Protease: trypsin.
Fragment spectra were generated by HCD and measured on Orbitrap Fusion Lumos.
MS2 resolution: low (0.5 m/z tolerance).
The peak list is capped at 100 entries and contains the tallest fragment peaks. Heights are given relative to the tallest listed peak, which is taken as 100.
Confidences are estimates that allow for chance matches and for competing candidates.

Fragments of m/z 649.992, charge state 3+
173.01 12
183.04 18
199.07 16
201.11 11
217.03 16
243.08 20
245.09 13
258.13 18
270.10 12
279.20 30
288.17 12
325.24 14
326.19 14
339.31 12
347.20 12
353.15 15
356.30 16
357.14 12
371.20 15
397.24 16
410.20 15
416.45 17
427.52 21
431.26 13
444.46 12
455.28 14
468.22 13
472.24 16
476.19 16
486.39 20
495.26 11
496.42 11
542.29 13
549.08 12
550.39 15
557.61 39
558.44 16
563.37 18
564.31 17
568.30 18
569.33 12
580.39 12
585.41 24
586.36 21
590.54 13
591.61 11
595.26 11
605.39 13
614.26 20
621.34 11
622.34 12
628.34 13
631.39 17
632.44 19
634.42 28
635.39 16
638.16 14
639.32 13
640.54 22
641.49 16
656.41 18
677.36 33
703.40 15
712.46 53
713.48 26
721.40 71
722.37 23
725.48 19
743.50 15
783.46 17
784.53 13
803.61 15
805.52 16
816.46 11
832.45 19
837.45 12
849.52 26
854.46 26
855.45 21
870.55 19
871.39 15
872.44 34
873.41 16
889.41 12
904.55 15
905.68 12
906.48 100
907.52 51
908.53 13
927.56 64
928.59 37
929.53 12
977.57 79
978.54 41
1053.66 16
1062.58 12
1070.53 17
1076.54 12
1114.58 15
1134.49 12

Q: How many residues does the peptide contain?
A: The peptide has 20 residues.

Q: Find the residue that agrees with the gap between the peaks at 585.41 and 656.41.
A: The gap is 71.00, which matches alanine (A), residue mass 71.04.

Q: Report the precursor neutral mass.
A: 1946.954 Da, which is the difference m/z − 1.00728 multiplied by 3.

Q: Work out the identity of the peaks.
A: b2 = 243.08, y3 = 347.20, b4-H2O = 397.24, b5-NH3 = 455.28, b5 = 472.24, b10++ = 486.39, b12++ = 550.39, y5 = 563.37, b6-NH3 = 568.30, b6 = 585.41, y6 = 634.42, b7 = 656.41, y7-H2O = 703.40, y7 = 721.40, y7 iso1 = 722.37, b8 = 743.50, y8-NH3 = 832.45, y8 = 849.52, b9-H2O = 854.46, b9 = 872.44, b9 iso1 = 873.41, y9 = 906.48, y9 iso1 = 907.52, y10 = 977.57, y10 iso1 = 978.54, y11 = 1076.54

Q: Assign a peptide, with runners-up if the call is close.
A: {"NQTAGIASEVAGQSASESIK": 0.99}

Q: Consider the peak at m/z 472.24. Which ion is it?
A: Identity of m/z 472.24: b5 - the first 5 residues (NQTAG), charge 1+.

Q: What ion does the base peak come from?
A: mz=906.48; ion=y9; description=the last 9 residues (GQSASESIK), charge 1+

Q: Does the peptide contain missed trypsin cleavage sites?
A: No missed cleavages.